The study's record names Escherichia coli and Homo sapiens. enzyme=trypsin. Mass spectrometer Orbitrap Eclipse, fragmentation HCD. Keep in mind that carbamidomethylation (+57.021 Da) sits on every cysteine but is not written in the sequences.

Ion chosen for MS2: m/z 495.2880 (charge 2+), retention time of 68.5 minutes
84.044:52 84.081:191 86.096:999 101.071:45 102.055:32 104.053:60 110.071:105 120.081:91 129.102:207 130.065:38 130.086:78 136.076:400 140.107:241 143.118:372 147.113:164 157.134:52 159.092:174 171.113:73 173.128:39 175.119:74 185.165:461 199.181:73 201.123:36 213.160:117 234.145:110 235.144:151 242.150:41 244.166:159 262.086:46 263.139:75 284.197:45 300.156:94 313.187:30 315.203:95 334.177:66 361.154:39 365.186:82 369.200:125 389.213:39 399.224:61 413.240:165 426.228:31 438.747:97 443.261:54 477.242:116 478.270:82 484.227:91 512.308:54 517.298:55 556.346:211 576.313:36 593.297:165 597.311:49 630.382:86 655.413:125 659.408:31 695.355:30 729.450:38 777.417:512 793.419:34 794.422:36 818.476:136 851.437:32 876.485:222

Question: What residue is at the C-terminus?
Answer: Residue: lysine (K).

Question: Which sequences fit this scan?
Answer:
* IVK(+56.03)DLMSK 90%

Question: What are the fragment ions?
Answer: 84.08 = immonium K-NH3, 86.10 = immonium L/I, 104.05 = immonium M, 129.10 = y1-H2O, 130.09 = y1-NH3, 147.11 = y1, 185.17 = a2, 213.16 = b2, 234.15 = y2, 284.20 = internal-VK(+56.03), 300.16 = internal-K(+56.03)D, 365.19 = y3, 389.21 = y6²⁺, 399.22 = internal-VK(+56.03)D, 413.24 = internal-K(+56.03)DL, 438.75 = y7²⁺, 478.27 = y4, 512.31 = b4, 593.30 = y5, 777.42 = y6, 876.49 = y7

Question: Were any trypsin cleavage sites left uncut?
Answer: No site was missed.

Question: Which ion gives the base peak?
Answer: The ion at m/z 86.096 is immonium L/I, corresponding to the immonium ion of leucine or isoleucine.

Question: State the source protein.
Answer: Phosphoglycerate kinase 1 (PGK1, P00558, Homo sapiens), residues 265 to 272.